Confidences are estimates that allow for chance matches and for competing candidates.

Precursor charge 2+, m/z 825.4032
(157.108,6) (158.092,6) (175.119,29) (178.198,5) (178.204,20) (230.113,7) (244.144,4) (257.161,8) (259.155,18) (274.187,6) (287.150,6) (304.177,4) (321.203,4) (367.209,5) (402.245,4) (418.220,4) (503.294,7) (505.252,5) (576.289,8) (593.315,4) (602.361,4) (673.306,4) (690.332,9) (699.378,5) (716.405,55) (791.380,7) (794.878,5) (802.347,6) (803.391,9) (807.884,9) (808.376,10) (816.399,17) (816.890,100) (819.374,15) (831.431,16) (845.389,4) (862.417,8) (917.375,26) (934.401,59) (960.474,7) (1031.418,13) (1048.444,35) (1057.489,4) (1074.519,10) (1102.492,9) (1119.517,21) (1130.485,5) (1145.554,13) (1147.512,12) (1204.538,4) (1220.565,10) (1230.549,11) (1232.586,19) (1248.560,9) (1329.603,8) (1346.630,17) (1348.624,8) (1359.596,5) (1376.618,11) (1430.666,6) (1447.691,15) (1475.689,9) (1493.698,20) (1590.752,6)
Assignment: RFNSANEDNVTQVR
Match probability: 99%
Calculated monoisotopic mass: 1648.7917 Da; Precursor mass error: +0.1 ppm; Intensity explained: 84%; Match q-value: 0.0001; Protein match: Catalase (Cat, P24270); Position in protein: 431-444; Protein's organism: Mus musculus; Observed mass: 1648.792 Da; Order taken from the database: none
Peaks accounted for: 157.108 y1-H2O; 158.092 y1-NH3; 175.119 y1; 230.113 internal TQ; 257.161 y2-NH3; 274.187 y2; 287.150 b2-NH3; 304.177 b2; 402.245 y3; 418.220 b3; 503.294 y4; 505.252 b4; 576.289 b5; 602.361 y5; 673.306 b6-NH3; 690.332 b6; 699.378 y6-NH3; 716.405 y6; 791.380 a7; 802.347 b7-NH3; 816.399 p-H2O++; 816.890 p-NH3++; 819.374 b7; 831.431 y7; 917.375 b8-NH3; 934.401 b8; 960.474 y8; 1031.418 b9-NH3; 1048.444 b9; 1057.489 y9-NH3; 1074.519 y9; 1119.517 a10; 1130.485 b10-NH3; 1145.554 y10; 1147.512 b10; 1220.565 a11; 1230.549 b11-H2O; 1232.586 y11; 1248.560 b11; 1329.603 y12-NH3; 1346.630 y12; 1348.624 a12; 1359.596 b12-NH3; 1376.618 b12; 1447.691 a13; 1475.689 b13; 1493.698 y13

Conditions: Sample from Mus musculus. Experimental condition: run type: fraction series; material: liver; genotype: Hlcs floxed; time: 24 h fasted; tmt mix: eGFP-injected control and iCre-injected Hlcs liver knockout; fraction: 10. Proteins were subjected to digestion with trypsin. Instrument used: Orbitrap Fusion Lumos. Fragmentation used: HCD.